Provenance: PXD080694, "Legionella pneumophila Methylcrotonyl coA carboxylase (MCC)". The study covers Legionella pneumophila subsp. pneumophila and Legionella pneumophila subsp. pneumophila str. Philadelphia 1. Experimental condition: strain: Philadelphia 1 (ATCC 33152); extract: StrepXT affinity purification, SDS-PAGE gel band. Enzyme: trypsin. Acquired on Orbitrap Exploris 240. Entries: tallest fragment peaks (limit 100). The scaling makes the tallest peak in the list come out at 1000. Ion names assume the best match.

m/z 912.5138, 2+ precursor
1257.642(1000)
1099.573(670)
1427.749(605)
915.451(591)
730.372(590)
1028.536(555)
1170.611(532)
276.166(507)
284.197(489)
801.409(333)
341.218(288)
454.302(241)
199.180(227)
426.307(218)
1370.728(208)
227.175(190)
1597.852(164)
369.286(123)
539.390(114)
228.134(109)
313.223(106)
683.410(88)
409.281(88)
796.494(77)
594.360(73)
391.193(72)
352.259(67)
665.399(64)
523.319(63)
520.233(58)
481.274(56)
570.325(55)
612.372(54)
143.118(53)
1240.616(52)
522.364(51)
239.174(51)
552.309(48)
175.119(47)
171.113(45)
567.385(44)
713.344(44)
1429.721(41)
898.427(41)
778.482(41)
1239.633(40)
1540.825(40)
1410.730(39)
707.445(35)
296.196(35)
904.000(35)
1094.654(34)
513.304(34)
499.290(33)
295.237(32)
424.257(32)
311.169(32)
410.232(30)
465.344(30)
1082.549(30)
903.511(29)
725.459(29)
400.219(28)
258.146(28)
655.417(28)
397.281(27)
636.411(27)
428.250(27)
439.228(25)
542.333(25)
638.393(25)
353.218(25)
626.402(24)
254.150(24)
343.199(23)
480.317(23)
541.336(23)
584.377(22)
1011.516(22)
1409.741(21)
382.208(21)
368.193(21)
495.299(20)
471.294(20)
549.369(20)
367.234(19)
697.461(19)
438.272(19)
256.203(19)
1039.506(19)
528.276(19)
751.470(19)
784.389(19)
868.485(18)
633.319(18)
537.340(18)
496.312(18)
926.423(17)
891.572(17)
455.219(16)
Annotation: {"143.118": "int(LG-CO)", "171.113": "int(LG)", "175.119": "y1", "199.180": "a2", "227.175": "b2", "228.134": "int(LN)", "256.203": "a3", "258.146": "int(GLS)", "276.166": "y2", "284.197": "b3", "341.218": "int(LGLG)", "343.199": "int(LSAA)", "369.286": "a4", "391.193": "y3", "397.281": "b4", "426.307": "a5", "454.302": "b5", "520.233": "y4", "539.390": "a6", "567.385": "b6", "633.319": "y5", "636.411": "b7-H2O", "697.461": "a8", "707.445": "b8-H2O", "713.344": "y6-NH3", "725.459": "b8", "730.372": "y6", "778.482": "b9-H2O", "784.389": "y7-NH3", "796.494": "b9", "801.409": "y7", "891.572": "b10-H2O", "898.427": "y8-NH3", "903.511": "p-H2O²⁺", "904.000": "p-NH3²⁺", "915.451": "y8", "1011.516": "y9-NH3", "1028.536": "y9", "1082.549": "y10-NH3", "1094.654": "b12", "1099.573": "y10", "1170.611": "y11", "1239.633": "y12-H2O", "1240.616": "y12-NH3", "1257.642": "y12", "1370.728": "y13", "1409.741": "y14-H2O", "1410.730": "y14-NH3", "1427.749": "y14", "1540.825": "y15", "1597.852": "y16"}
Possible sequences:
- ILGLGLSAALNAPIEDTR [very high]
Modifications: none
Chemical formula: C80H138N22O26
Theoretical neutral mass: 1823.0153 Da
Error: -1.2 ppm
Intensity explained: 84%
Bond coverage: 16 of 17
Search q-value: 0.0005
From protein: Propionyl CoA carboxylase beta subunit (lpg1827, Q5ZUH1)
Location: 512-529
Protein's organism: Legionella pneumophila
Measured neutral mass: 1823.013 Da
Stretches of unproven order: none